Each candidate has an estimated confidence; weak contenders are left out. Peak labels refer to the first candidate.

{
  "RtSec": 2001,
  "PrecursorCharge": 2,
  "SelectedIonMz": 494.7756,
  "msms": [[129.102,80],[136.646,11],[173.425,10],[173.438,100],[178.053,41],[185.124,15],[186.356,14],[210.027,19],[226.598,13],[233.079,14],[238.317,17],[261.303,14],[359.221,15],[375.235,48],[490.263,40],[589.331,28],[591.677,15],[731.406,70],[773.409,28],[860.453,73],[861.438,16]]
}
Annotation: 860.45 = y8, 731.41 = y7, 375.24 = y3, 490.26 = y4, 589.33 = y5
Interpretation: KEAAVN[+0.9840]SLR
Probability correct: 99%
Mods: deamidation on N6; Intensity explained: 38%; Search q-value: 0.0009; Order not fixed by the main ion series: S7-R9

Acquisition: The sample was prepared from Mus musculus. For digestion, trypsin was used. Peptides were fragmented with HCD.